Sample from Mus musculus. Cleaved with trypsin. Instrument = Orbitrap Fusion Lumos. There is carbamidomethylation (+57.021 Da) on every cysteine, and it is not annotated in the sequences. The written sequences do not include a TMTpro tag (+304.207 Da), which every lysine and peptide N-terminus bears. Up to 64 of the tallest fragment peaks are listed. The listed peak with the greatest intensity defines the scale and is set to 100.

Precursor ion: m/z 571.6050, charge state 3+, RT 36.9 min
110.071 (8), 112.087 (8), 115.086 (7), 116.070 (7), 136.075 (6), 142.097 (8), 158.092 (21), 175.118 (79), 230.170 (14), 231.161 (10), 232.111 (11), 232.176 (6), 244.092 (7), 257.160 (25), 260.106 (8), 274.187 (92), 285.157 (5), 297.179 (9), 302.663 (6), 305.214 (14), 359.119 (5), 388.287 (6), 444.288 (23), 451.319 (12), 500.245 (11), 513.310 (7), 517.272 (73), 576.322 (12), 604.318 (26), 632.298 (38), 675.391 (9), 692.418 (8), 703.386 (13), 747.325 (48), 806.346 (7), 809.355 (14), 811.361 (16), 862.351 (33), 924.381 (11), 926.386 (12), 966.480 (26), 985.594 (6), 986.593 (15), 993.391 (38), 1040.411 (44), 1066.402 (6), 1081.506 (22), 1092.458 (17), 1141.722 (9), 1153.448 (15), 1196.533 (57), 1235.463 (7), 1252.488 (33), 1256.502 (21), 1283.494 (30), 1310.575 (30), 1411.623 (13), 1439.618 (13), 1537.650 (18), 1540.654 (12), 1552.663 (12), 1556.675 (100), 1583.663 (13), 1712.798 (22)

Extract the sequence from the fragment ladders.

With m/z 571.6050 and charge 3+, the precursor has a neutral mass of 1711.793 Da.

y ions, from the C-terminus, starting at water plus a proton (19.018):
y1 175.118: +156.100 = R
y2 274.187: +99.069 = V
y4 517.272: +243.085 = a gap consistent with D + Q, or E + N, or G + W
y5 632.298: +115.026 = D
y6 747.325: +115.027 = D
y7 862.351: +115.026 = D
y8 993.391: +131.040 = M
y9 1092.458: +99.067 = V
y10 1252.488: +160.030 = C(+57.02)
Last y ion to whole peptide (MH+): 460.31 = R with the terminal +304.21

b series | from N-terminus | start H+ (1.007):
b(n) 966.480: +965.473 = residues not identified by this step
b(n) 1081.506: +115.026 = D
b(n) 1196.533: +115.027 = D
b(n) 1310.575: +114.042 = N
b(n) 1439.618: +129.043 = E
Taking water and the last b ion from MH+ leaves 255.17 = a gap consistent with R + V

Matched to RCVMDDDNEVR, 1711.794 Da calc.

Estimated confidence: 99%
Interpreted peaks: immonium R-NH3 at 112.087 | y1-NH3 at 158.092 | y1 at 175.118 | b1 2+ at 231.161 | int. CV-CO at 232.111 | int. NE at 244.092 | y2-NH3 at 257.160 | int. CV at 260.106 | y2 at 274.187 | b2-NH3 2+ at 302.663 | cleaved tag at 305.214 | int. DNE at 359.119 | y4-NH3 at 500.245 | y4 at 517.272 | b2-NH3 at 604.318 | y5 at 632.298 | a3 at 692.418 | b3-NH3 at 703.386 | y6 at 747.325 | y7 at 862.351 | b5 at 966.480 | y8 at 993.391 | b6 at 1081.506 | y9 at 1092.458 | b7 at 1196.533 | y10-NH3 at 1235.463 | y10 at 1252.488 | b8 at 1310.575 | a9 at 1411.623 | b9 at 1439.618 | parent at 1712.798